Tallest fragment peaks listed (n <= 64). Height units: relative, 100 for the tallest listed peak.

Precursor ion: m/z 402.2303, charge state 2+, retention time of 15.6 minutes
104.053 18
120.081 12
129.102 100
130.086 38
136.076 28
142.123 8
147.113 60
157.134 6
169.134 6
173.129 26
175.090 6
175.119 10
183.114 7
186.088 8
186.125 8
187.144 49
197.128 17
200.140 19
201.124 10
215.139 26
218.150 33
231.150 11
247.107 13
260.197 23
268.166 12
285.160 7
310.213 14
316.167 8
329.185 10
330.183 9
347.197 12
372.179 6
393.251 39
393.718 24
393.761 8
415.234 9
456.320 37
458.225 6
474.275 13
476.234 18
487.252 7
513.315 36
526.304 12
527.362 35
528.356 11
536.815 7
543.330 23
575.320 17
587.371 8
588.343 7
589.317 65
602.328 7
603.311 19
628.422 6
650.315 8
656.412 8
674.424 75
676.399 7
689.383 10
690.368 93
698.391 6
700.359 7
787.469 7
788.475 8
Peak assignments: y1-H2O = 129.102, y6 = 690.368, y5 = 589.317, y1 = 147.113, a2 = 187.144, y1-NH3 = 130.086, y2 = 218.150, b2 = 215.139, precursor-NH3++ = 393.718, y2-H2O = 200.140, y4 = 476.234, b2-H2O = 197.128, b3-H2O = 310.213, y2-NH3 = 201.124, y3-H2O = 329.185, y4-H2O = 458.225, LEE internal = 372.179
Leading candidate: ITLEEAK
ID confidence: 0.99
Precursor error: +3.0 ppm
Matched intensity: 47%
Source protein: DNA topoisomerase 1 (topA, F0RCB6)
Position in protein: 802-808
Order not shown by the fragments: none

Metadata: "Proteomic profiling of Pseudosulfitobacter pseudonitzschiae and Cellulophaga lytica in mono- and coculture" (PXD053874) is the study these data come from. Species listed for the study: Cellulophaga lytica and Pseudosulfitobacter pseudonitzschiae. Digestion protease: trypsin. Mass spectrometer Orbitrap Exploris 480, fragmentation HCD.